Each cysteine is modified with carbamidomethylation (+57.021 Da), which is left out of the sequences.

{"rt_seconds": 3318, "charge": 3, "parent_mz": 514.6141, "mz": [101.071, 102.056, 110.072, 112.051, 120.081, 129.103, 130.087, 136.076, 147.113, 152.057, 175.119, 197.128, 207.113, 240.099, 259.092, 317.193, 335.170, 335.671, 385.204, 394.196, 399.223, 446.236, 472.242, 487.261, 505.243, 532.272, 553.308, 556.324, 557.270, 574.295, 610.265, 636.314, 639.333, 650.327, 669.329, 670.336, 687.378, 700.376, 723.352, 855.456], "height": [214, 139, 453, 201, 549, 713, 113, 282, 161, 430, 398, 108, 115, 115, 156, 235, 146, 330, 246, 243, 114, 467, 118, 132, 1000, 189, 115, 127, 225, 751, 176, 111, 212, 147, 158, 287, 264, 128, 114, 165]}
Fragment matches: [(101.07, "immonium Q"), (102.06, "immonium E"), (175.12, "y1"), (317.19, "y3"), (446.24, "y4"), (557.27, "y5-NH3"), (574.30, "y5"), (687.38, "y6"), (855.46, "b7")]
First choice: VKELEQQLQEAAR
ID confidence: high
Also possible: none found
Mods: none
Molecular formula: C65H112N20O23
Theoretical neutral mass: 1540.8209 Da
Intensity explained: 28%
Bond coverage: 5 of 12
Taxon: Mus musculus
Residues the ladder does not order: V1-Q7

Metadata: The biological source of the sample is Mus musculus. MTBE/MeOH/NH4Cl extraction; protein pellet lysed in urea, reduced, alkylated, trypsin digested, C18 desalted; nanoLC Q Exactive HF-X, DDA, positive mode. Sample details: genotype: wild type; health: healthy. enzyme=trypsin. MS2 spectra: HCD, acquired on Q Exactive HF-X.